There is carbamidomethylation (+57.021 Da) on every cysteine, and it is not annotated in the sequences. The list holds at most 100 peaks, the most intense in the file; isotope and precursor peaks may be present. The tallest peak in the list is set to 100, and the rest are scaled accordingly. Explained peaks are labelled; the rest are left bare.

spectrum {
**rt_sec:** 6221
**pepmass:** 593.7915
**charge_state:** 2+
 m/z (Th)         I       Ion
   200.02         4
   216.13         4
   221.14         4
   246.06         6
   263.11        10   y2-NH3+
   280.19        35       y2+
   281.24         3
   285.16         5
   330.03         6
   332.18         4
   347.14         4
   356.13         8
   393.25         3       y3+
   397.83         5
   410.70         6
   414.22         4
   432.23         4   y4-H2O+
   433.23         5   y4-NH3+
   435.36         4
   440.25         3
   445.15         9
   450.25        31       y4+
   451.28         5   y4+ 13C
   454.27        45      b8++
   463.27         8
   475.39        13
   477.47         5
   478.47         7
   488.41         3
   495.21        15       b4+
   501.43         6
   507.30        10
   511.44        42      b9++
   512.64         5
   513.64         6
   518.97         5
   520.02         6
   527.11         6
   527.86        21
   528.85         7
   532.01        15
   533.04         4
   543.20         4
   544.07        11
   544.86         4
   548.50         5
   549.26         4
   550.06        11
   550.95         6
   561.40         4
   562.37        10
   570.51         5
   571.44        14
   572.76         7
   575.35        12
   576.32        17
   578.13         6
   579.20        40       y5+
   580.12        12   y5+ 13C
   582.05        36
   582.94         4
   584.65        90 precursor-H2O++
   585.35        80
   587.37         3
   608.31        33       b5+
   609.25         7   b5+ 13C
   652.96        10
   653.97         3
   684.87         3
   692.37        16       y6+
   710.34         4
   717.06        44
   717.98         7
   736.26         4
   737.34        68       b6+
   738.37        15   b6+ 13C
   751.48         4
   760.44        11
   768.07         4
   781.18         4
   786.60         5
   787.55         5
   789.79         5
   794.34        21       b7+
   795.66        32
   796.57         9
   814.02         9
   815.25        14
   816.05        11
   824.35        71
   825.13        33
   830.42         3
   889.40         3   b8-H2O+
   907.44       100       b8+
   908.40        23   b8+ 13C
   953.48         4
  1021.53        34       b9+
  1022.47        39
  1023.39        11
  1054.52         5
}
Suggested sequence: HDEILEGLNF (99%)
PTMs: none; Formula: C53H79N13O18; Precursor error: +1.6 ppm; Share of listed intensity explained: 45%; Backbone bonds with an ion: 6 of 9; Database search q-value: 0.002; Protein: Alpha-1-antitrypsin (SERPINA1, P01009); Position in protein: 97-106; Taxon: Homo sapiens; Residues the ladder does not order: H1-I4

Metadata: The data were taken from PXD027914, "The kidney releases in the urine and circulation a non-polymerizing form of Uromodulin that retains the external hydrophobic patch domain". In terms of species, the sample is from Homo sapiens. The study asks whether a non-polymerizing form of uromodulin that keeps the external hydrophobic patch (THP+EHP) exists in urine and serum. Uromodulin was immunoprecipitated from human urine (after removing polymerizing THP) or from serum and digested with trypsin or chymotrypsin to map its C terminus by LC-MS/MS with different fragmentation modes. Conditions of this sample: method: Orbitrap Fusion Lumos, chymotrypsin digest, CID. The proteins had been digested by chymotrypsin. Ions fragmented via CID. MS2 resolution: low (0.5 m/z tolerance).